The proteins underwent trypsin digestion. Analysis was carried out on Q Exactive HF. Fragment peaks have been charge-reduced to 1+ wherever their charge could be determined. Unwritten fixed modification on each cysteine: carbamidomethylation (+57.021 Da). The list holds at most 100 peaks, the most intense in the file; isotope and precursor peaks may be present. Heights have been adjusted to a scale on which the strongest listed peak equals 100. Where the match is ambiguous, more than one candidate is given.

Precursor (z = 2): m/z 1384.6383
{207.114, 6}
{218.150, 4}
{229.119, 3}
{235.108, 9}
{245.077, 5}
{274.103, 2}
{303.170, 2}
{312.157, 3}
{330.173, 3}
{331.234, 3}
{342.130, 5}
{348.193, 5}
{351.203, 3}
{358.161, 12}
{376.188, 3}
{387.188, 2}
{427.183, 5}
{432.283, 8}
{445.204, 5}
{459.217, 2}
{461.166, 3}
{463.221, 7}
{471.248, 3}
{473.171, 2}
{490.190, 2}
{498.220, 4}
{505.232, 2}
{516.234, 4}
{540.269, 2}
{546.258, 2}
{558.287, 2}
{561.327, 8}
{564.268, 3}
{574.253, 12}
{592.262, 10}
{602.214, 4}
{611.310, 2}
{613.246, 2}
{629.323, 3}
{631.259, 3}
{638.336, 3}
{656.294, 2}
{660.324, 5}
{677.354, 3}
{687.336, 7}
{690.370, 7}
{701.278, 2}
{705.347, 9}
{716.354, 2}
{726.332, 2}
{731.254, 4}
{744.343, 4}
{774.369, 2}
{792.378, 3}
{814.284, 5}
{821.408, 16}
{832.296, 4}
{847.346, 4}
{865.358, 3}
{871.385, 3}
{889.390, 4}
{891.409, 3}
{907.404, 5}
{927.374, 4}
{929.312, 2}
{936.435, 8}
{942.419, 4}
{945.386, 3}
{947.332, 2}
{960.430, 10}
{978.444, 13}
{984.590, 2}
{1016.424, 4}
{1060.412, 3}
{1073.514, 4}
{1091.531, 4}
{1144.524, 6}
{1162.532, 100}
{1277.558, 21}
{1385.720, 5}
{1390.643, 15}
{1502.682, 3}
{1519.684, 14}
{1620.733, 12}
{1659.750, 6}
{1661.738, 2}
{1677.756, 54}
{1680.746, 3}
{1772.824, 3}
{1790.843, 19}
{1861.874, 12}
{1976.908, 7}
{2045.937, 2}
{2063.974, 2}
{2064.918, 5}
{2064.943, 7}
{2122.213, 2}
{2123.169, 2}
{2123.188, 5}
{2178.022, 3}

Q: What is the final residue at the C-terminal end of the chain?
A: Lysine, written K.

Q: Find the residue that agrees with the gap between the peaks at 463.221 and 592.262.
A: The spacing comes out at 129.041. That corresponds to glutamate (E), residue mass 129.043.

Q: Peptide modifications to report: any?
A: No, nothing to report.

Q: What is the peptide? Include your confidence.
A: SFLDELSDALGTELDPEDMEETLAK - 0.99

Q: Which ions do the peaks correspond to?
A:
207.114,a2
218.150,y2
229.119,internal LD
235.108,b2
245.077,internal DE
274.103,internal SDA
331.234,y3
342.130,internal DPE
348.193,b3
358.161,internal LDE
376.188,internal FLD
387.188,internal LSDA
432.283,y4
445.204,b4-H2O
463.221,b4
471.248,internal LDEL
473.171,internal PEDM
505.232,internal FLDE
561.327,y5
564.268,a5
574.253,b5-H2O
592.262,b5
602.214,internal PEDME
677.354,a6
687.336,b6-H2O
690.370,y6
705.347,b6
731.254,internal PEDMEE
774.369,b7-H2O
792.378,b7
821.408,y7
889.390,b8-H2O
907.404,b8
936.435,y8
960.430,b9-H2O
978.444,b9
1073.514,b10-H2O
1091.531,b10
1144.524,y10-H2O
1162.532,y10
1277.558,y11
1390.643,y12
1519.684,y13
1620.733,y14
1659.750,y15-H2O
1677.756,y15
1772.824,y16-H2O
1790.843,y16
1861.874,y17
1976.908,y18
2045.937,y19-H2O

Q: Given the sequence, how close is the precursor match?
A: We calculate m/z 1384.6390, so the error is -0.5 ppm.

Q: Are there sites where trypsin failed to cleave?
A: It has none.